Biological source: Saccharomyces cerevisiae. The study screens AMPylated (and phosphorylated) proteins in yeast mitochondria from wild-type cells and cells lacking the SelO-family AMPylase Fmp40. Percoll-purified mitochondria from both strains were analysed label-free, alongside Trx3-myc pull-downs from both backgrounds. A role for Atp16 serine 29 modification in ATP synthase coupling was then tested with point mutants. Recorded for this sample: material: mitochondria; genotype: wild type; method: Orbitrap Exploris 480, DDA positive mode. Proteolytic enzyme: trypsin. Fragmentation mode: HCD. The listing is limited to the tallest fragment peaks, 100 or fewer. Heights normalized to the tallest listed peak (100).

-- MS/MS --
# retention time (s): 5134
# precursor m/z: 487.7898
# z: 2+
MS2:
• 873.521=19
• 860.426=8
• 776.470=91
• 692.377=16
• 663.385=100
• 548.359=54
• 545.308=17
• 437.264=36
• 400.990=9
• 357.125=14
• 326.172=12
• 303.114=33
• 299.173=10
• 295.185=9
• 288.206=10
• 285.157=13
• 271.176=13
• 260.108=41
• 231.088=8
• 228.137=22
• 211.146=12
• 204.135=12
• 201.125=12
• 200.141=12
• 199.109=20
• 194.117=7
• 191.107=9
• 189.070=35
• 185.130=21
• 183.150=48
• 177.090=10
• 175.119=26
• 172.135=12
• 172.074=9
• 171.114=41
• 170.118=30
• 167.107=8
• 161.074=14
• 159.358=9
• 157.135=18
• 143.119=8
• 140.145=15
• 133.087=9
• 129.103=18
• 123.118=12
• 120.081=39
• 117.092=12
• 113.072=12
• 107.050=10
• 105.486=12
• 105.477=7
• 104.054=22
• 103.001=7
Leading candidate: TPLDFLLR
Assignment confidence: 99%
Formula: C46H75N11O12 | Calculated mass: 973.5597 Da | Matched intensity: 48% | Bonds covered: 6 of 7 | Protein's organism: Saccharomyces cerevisiae | Residues whose order the peaks leave open: F5-L6
Assigned peaks: immonium F 120.08; a2+ 171.11; y1+ 175.12; int(PL-CO) 183.15; b2+ 199.11; int(PL) 211.15; y2-NH3+ 271.18; y2+ 288.21; int(PLD) 326.17; y7++ 437.26; y4+ 548.36; y5+ 663.39; y6+ 776.47; y7+ 873.52